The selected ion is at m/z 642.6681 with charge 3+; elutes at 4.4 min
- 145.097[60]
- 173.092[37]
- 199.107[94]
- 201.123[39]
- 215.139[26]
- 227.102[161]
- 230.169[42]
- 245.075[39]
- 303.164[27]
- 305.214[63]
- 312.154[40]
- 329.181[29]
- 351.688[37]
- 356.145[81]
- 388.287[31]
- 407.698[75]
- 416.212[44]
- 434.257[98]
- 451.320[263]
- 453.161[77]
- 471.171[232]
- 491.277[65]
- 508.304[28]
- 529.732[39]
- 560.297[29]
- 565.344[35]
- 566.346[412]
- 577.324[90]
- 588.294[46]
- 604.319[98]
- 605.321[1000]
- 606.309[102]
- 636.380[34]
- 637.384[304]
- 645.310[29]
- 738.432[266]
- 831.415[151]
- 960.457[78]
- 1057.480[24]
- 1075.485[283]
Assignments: 451.32 [y1] | 566.35 [y2] | 637.38 [y3] | 738.43 [y4] | 434.26 [b1] | 491.28 [b2] | 605.32 [b3] | 831.42 [b5] | 960.46 [b6] | 1075.49 [b7] | 588.29 [b3-17] | 1057.48 [b7-18] | 577.32 [a3] | 145.10 [internal TA-28] | 173.09 [internal TA] | 199.11 [internal PE-28] | 215.14 [internal LT] | 227.10 [internal PE] | 245.08 [internal ED] | 356.15 [internal PEE] | 471.17 [internal PEED] | 305.21 [intact tag]
Suggested sequence: [TMTpro]-EGNPEEDLTADK[TMTpro]
Match confidence: confident, 99%
Close rivals: none
Mods: a TMTpro tag on the N-terminus and a TMTpro tag on K12 | Mass error: -2.6 ppm | Share of listed intensity explained: 82% | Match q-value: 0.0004 | From protein: Macrophage-capping protein (CAPG, P40121) | Taxon: Homo sapiens | Order not shown by the fragments: P4-E5

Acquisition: Species sampled: Homo sapiens. Sample details: run type: fraction series; material: spinal cord tissue; extract: high-pH reversed-phase peptide fraction; fraction: 23. Digestion: trypsin. Instrument: Orbitrap Astral (fragmentation by HCD).